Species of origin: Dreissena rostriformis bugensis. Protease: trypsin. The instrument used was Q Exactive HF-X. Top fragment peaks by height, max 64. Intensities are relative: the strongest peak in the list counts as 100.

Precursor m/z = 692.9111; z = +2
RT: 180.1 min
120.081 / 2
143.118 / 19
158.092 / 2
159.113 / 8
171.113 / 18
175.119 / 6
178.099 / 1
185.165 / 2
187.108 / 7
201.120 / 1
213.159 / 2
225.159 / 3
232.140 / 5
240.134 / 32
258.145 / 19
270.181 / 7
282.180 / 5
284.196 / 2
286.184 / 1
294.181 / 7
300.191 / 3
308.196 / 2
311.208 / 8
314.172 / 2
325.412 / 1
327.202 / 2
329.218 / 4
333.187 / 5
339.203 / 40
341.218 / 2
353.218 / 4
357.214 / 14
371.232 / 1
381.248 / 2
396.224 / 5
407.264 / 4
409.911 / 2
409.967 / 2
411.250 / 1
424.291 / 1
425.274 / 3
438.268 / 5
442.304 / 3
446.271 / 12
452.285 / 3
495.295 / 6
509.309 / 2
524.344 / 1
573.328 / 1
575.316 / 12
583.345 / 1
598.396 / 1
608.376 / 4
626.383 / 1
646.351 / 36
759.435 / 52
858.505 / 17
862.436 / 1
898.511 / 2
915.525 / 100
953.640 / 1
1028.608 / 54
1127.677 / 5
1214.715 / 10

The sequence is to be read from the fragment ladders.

A neutral mass of 1383.808 Da follows from the precursor at m/z 692.9111 with charge 2+.

Here is the y series, read from the C-terminus and starting from water plus a proton (19.018):
y1 175.119: +156.101 = R
y2 232.140: +57.021 = G
y3 333.187: +101.047 = T
y4 446.271: +113.084 = L/I
y5 575.316: +129.045 = E
y6 646.351: +71.035 = A
y7 759.435: +113.084 = L/I
y8 858.505: +99.070 = V
y9 915.525: +57.020 = G
y10 1028.608: +113.083 = L/I
y11 1127.677: +99.069 = V
y12 1214.715: +87.038 = S
Mass difference, last y ion to MH+: 170.10 = tentatively A + V, or G + L/I, order unknown

b-ion ladder, read starting at the N-terminus, from a single proton (1.007):
b2 171.113: +170.106 = tentatively A + V, or G + L/I, order unknown
b3 258.145: +87.032 = S
b4 357.214: +99.069 = V
b? 626.383: +269.169 = tentatively L/I + R, order unknown

Together the steps give [170.106]SVLGVLAELTGR, with each open stretch written as its mass. L = Leu or Ile.

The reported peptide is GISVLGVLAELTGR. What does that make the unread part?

170.106: GI, 170.106 by calculation
Its calculated mass is 1383.809 Da, and the precursor gives 1383.808.

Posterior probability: 99%
Matched peaks:
- 143.118: a(2)
- 158.092: y(1)-NH3
- 159.113: internal SV-CO
- 171.113: b(2)
- 175.119: y(1)
- 185.165: internal VL-CO
- 187.108: internal SV
- 213.159: internal VL
- 232.140: y(2)
- 240.134: b(3)-H2O
- 258.145: b(3)
- 270.181: internal VLG
- 282.180: internal ISV-H2O
- 284.196: internal VLA
- 300.191: internal ISV
- 314.172: internal LAE
- 329.218: a(4)
- 333.187: y(3)
- 339.203: b(4)-H2O
- 341.218: internal GVLA
- 357.214: b(4)
- 446.271: y(4)
- 452.285: b(5)-H2O
- 509.309: b(6)-H2O
- 575.316: y(5)
- 598.396: a(7)
- 608.376: b(7)-H2O
- 626.383: b(7)
- 646.351: y(6)
- 759.435: y(7)
- 858.505: y(8)
- 915.525: y(9)
- 1028.608: y(10)
- 1127.677: y(11)
- 1214.715: y(12)